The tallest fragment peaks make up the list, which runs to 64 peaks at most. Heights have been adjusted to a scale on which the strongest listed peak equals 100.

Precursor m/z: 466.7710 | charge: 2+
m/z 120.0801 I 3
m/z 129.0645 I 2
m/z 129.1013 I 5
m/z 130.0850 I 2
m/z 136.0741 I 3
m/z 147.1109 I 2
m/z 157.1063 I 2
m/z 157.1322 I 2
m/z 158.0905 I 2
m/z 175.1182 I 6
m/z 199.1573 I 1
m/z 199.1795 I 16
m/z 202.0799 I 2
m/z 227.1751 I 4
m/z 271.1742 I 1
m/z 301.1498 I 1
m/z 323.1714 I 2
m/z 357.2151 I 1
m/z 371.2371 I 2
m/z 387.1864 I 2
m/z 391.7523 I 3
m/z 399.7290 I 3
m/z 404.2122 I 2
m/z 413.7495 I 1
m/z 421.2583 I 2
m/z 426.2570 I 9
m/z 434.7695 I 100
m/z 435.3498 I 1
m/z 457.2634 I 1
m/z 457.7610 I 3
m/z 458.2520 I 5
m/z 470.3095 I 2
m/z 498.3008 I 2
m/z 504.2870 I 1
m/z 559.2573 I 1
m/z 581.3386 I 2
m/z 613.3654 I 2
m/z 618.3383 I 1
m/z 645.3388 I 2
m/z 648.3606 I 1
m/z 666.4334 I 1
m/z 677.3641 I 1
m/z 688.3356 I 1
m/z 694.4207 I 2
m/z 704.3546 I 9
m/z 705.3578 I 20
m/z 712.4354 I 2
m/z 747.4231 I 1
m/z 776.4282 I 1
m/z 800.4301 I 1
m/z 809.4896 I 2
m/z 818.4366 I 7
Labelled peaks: y1 = 175.1182 | y5 = 677.3641 | y6 = 776.4282 | b4 = 498.3008 | b5 = 645.3388 | b5²⁺ = 323.1714 | y1-H2O = 157.1063 | y1-NH3 = 158.0905 | y2-NH3 = 271.1742 | y3-CH4SO = 371.2371 | y5-CH4SO = 613.3654 | y6-CH4SO = 712.4354 | b5-CH4SO = 581.3386 | b6-CH4SO = 694.4207 | a4 = 470.3095 | precursor-CH4SO²⁺ = 434.7695 | precursor-H2O²⁺ = 457.7610 | precursor-NH3²⁺ = 458.2520
Proposed peptide: RVLEM[Oxidation]LR
Confidence: strong, 90%
Molecular formula: C39H73N13O11S
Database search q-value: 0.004
Protein match: Large ribosomal subunit protein eL36 (rpl-36, P49181)
Organism: Caenorhabditis elegans
Measured neutral mass: 931.527 Da

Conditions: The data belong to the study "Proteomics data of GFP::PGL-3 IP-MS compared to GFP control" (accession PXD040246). Organism of origin: Caenorhabditis elegans. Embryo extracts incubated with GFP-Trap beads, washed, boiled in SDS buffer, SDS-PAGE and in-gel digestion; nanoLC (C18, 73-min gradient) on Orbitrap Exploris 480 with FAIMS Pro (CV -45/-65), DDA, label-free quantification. Conditions of this sample: material: embryos; treatment: heat stress (26 °C); extract: GFP-Trap immunoprecipitation. The proteins underwent trypsin digestion. Instrument = Orbitrap Exploris 480; fragmentation = HCD.